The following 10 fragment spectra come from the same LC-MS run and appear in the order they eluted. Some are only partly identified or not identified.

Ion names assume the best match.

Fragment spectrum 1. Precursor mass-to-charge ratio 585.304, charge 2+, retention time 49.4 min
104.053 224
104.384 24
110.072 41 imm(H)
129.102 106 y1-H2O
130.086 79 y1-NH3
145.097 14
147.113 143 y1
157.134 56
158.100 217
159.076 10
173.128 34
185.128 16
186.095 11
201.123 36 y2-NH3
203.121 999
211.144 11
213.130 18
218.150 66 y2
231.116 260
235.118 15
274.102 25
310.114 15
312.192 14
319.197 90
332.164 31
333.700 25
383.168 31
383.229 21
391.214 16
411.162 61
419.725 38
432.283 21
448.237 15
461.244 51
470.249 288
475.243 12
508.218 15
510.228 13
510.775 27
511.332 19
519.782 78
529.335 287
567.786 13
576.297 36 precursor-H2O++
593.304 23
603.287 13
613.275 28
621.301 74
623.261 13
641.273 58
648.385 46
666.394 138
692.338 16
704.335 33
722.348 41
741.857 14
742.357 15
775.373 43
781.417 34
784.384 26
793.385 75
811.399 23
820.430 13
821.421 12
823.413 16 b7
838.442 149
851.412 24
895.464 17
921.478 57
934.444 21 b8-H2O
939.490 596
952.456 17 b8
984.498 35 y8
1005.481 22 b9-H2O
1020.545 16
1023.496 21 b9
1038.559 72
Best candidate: KGRDQTHEAK - moderate

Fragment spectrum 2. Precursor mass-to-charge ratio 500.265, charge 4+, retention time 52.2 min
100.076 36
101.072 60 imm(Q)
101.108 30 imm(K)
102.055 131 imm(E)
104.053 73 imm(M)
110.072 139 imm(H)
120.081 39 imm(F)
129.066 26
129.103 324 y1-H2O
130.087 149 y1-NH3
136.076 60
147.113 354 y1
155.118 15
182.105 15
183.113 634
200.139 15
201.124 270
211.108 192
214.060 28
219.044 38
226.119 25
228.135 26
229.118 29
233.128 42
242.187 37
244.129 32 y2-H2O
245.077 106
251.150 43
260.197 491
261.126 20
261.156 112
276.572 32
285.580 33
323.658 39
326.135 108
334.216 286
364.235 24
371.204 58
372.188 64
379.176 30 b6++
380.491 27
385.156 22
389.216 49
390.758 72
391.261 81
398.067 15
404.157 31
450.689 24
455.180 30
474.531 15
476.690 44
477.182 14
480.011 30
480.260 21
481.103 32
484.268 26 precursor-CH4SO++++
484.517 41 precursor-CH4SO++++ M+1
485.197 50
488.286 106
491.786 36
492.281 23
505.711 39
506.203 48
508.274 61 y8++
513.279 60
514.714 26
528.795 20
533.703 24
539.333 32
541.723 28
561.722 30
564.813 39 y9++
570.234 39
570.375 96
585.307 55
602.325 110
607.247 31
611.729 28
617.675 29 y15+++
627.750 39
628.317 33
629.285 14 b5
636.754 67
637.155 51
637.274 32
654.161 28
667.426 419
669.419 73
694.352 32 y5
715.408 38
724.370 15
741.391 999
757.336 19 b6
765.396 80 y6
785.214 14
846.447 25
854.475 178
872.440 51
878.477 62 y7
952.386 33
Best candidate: M[Oxidation]PRNNQLLHLAFREDK - high
Share of listed intensity explained: 22%
Bonds covered: 9 of 15
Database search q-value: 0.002
From protein: Protein rogdi homolog (Rogdi, Q3TDK6)
Order not fixed by the main ion series: P2-N5, F12-D15

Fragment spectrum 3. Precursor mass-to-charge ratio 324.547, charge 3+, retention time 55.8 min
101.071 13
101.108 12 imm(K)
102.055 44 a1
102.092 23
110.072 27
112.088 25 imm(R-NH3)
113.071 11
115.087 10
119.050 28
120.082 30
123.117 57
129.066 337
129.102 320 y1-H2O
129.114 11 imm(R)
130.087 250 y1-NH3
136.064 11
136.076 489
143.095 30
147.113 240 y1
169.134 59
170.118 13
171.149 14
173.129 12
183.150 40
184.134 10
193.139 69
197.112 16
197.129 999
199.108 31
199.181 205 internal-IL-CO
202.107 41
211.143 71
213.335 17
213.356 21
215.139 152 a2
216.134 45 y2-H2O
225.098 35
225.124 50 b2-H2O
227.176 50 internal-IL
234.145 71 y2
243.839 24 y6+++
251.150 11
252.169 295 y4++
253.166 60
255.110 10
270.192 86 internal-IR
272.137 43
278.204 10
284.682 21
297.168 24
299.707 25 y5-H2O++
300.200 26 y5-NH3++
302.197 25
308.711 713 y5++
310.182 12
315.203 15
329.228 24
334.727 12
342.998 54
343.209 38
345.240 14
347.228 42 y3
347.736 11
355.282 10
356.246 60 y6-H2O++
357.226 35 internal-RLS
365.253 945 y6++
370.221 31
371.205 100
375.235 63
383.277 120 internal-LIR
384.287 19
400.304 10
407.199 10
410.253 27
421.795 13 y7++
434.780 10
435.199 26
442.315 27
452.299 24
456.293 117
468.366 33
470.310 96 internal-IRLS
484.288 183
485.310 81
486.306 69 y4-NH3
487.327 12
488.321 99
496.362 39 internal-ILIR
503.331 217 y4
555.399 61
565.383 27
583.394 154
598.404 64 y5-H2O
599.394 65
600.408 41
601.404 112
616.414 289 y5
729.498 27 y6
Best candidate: EILIRLSK - very high
Share of listed intensity explained: 52%
Bonds covered: 7 of 7
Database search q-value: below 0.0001
Order not fixed by the main ion series: none

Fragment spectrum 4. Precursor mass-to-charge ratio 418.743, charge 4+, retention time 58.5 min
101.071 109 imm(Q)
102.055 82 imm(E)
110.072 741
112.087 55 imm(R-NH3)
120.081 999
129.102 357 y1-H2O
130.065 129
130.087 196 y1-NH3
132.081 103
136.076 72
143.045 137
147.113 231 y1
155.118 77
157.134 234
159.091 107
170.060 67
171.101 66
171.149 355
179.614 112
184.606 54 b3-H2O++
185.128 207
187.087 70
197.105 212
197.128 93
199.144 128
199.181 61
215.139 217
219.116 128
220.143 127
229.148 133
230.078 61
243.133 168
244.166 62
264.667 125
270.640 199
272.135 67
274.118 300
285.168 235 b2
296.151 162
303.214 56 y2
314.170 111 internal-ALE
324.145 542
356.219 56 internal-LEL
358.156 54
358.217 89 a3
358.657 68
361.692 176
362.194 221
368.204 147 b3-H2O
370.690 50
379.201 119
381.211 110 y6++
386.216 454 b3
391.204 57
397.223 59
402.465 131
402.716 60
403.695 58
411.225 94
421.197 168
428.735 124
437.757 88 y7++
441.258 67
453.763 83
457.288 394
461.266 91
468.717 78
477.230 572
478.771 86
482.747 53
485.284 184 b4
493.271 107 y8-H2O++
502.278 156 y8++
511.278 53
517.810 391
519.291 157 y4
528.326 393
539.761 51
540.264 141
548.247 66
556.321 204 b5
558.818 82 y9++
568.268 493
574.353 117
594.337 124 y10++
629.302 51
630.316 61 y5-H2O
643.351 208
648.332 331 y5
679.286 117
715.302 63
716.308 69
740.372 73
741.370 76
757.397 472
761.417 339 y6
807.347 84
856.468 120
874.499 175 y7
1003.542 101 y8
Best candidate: RQTVALELLESERK - very high
Share of listed intensity explained: 27%
Bonds covered: 11 of 13
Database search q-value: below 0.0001
From protein: Rho guanine nucleotide exchange factor 33 (Arhgef33, Q8BW86)
Order not fixed by the main ion series: R1-Q2, S11-E12
Apparently also in the isolation window: HWPFM[Oxidation]VVNDAGRPK/4 at m/z 418.21, with y2 244.166, b2 324.145, b3 421.197, y4 457.288, y5 528.326, b4 568.268, y6 643.351, b5 715.302, y7 757.397, y8 856.468

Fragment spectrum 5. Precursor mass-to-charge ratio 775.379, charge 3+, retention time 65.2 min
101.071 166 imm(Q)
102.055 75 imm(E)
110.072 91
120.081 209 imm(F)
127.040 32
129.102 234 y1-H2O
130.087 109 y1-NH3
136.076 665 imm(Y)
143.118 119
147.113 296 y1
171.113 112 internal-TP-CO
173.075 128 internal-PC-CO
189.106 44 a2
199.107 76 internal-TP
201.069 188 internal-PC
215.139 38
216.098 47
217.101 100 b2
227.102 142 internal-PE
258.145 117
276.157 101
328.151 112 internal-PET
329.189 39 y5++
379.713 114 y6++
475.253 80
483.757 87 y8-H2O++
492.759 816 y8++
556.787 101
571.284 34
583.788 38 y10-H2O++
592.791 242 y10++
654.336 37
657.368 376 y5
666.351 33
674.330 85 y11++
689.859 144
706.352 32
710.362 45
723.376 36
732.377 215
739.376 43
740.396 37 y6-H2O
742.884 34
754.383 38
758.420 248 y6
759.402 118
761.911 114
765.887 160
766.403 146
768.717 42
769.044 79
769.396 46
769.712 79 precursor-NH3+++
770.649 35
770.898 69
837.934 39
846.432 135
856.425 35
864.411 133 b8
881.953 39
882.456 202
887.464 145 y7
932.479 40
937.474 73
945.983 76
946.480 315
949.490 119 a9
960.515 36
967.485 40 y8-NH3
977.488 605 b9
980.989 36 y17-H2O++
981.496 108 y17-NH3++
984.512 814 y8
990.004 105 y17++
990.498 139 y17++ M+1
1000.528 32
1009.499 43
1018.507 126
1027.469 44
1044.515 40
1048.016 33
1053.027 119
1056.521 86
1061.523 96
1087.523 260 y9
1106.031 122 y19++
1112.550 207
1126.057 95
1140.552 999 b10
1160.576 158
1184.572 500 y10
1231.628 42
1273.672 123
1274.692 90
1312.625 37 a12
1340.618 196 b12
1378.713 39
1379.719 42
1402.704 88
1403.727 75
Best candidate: ICEGFRASLYPCPETPQERK - very high
Share of listed intensity explained: 66%
Bonds covered: 12 of 19
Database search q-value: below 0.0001
From protein: V-type proton ATPase 116 kDa subunit a 1 (Atp6v0a1, Q9Z1G4)
Order not fixed by the main ion series: G4-S8, P16-R19

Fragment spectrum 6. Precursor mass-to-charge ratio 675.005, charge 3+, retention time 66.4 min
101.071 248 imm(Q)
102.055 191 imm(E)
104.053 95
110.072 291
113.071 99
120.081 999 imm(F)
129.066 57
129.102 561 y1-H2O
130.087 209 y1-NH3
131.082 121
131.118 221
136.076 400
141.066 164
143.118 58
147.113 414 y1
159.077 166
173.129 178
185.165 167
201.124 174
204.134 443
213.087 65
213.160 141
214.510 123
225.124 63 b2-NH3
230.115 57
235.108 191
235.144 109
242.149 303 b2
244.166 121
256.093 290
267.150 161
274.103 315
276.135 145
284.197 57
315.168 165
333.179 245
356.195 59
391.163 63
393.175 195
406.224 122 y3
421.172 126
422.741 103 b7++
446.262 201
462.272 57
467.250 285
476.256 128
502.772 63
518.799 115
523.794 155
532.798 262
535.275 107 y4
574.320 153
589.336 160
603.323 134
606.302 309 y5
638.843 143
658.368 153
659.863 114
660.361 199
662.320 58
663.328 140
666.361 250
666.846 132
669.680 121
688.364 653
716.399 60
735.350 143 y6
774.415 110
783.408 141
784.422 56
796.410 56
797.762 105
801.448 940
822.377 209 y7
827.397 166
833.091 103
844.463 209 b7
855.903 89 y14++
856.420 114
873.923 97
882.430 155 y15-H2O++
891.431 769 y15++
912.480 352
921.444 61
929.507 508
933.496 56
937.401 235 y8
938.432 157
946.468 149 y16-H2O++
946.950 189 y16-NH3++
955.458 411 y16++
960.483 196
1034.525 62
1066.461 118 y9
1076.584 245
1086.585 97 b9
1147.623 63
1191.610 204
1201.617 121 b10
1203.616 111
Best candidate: IQALRFDIEDSEAECRK - very high
Share of listed intensity explained: 34%
Bonds covered: 12 of 16
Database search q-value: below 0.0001
From protein: Microtubule-actin cross-linking factor 1, isoforms 1/2/3/4 (Macf1, Q9QXZ0)
Order not fixed by the main ion series: L4-D7, C15-R16

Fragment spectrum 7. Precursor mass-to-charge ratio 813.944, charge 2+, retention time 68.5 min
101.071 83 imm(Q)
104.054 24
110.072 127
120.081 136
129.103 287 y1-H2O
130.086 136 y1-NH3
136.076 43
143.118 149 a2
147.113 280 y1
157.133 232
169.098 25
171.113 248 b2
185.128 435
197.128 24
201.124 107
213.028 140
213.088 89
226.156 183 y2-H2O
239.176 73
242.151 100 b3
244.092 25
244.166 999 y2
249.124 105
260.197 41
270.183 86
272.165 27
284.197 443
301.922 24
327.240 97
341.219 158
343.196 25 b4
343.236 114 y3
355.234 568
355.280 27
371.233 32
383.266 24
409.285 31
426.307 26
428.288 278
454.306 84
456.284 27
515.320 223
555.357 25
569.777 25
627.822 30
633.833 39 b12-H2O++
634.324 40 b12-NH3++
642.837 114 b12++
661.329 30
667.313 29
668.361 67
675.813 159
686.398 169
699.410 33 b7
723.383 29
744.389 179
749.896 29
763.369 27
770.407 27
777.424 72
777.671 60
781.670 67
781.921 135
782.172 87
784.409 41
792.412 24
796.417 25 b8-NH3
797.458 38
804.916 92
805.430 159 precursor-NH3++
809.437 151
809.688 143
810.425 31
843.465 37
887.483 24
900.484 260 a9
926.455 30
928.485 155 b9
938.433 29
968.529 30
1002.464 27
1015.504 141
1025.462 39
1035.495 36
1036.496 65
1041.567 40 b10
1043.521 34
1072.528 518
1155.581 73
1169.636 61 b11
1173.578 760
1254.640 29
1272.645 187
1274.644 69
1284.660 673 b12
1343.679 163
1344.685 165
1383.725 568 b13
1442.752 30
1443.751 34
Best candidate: GLATSLRNDLQDVPK - very high
Share of listed intensity explained: 37%
Bonds covered: 10 of 14
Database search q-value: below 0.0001
From protein: Spartin (Spart, Q8R1X6)
Order not fixed by the main ion series: G1-L2, S5-R7, N8-D9

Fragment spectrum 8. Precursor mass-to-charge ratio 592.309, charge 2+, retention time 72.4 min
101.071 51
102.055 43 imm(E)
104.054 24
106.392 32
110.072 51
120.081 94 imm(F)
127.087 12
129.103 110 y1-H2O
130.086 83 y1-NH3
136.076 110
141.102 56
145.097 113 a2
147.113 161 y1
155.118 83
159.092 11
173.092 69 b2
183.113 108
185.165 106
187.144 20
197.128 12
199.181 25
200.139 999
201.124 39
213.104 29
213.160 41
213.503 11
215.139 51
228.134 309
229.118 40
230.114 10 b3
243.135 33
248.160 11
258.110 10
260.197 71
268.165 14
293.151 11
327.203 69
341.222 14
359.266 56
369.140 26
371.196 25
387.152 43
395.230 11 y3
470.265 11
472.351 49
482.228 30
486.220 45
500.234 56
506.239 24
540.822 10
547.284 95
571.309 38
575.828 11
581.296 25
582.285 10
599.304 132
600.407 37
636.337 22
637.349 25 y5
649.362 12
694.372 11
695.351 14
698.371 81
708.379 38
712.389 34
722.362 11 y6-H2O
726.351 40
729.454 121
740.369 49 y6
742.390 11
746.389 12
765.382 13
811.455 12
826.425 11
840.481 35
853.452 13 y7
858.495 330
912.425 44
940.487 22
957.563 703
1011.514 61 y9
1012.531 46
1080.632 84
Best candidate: TAGTICLETFK - high
Share of listed intensity explained: 15%
Bonds covered: 7 of 10
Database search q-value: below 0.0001
Order not fixed by the main ion series: T1-A2, L7-E8, T9-F10
Apparently also in the isolation window: NIVEEQLVLK/2 at m/z 592.85, with b2 228.134, y2 260.197, b3 327.203, y3 359.266, y4 472.351, y5 600.407, y6 729.454, y7 858.495, y8 957.563

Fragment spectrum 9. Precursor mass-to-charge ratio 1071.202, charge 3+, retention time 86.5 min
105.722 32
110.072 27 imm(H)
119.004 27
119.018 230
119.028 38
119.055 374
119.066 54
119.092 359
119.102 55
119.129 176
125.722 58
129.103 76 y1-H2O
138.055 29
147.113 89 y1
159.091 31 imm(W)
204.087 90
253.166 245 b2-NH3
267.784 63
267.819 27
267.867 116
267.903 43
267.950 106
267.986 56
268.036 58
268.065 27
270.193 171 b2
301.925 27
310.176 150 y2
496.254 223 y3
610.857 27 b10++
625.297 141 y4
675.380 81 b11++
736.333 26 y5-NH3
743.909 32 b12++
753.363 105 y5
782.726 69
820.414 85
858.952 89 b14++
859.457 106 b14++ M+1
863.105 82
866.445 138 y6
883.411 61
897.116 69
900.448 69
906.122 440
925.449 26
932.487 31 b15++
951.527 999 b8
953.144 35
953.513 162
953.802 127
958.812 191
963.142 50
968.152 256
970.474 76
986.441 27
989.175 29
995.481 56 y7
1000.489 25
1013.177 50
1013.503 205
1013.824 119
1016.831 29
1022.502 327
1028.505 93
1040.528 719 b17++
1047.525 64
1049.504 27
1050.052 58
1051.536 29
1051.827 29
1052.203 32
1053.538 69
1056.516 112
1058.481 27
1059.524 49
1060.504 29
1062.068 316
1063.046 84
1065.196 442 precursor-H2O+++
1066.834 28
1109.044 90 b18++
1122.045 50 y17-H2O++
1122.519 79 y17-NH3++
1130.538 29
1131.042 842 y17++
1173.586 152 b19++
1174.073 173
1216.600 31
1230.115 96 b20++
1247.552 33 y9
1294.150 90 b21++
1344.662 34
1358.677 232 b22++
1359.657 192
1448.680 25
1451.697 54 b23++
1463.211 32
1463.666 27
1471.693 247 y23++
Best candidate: LRPEVLQDLREHTEFTDHELQEWYK - very high
Share of listed intensity explained: 49%
Bonds covered: 16 of 24
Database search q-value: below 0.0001
From protein: Hippocalcin-like protein 1 (Hpcal1, P62748)
Order not fixed by the main ion series: L1-R2, P3-D8, L9-R10, T13-E14

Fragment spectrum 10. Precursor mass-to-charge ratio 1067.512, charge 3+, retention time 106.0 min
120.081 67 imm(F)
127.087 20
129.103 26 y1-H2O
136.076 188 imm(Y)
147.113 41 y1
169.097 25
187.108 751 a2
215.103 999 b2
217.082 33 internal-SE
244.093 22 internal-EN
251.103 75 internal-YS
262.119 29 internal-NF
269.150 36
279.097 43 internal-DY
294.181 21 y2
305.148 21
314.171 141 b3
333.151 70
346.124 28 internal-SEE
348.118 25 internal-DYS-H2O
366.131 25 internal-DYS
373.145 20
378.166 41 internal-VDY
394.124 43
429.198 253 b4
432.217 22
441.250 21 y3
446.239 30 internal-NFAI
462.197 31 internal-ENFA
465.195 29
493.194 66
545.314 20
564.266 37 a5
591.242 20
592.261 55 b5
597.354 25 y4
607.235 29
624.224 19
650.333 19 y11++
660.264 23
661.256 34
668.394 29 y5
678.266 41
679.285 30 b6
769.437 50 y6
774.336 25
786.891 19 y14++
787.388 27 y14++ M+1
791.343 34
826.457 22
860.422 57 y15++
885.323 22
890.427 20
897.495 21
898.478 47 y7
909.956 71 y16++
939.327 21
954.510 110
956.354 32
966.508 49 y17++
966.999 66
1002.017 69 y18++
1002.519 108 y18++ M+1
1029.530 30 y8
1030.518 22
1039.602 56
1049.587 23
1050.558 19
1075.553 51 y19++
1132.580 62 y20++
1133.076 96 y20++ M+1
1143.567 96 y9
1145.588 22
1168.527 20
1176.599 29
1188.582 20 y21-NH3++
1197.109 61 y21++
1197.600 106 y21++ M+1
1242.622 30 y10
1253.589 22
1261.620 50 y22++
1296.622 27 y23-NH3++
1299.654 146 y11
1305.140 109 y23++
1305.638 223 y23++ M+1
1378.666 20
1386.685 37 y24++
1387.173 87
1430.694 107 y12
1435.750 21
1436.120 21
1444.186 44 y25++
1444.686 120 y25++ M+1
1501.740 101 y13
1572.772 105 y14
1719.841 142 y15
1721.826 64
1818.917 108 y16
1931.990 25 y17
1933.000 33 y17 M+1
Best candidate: DVVDYSEENFAIVFAAMGVNMETARFFK - very high
Share of listed intensity explained: 81%
Bonds covered: 26 of 27
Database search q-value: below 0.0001
From protein: V-type proton ATPase subunit B, brain isoform (Atp6v1b2, P62814)
Order not fixed by the main ion series: D1-V2

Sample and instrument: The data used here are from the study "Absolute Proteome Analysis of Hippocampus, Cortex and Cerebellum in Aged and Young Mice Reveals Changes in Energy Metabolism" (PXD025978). The sample originates from Mus musculus. Sample conditions: strain: C57BL/10J; extract: SDS lysate, MED FASP LysC and trypsin digest. For digestion, trypsin was used. Measured on Q Exactive HF (HCD).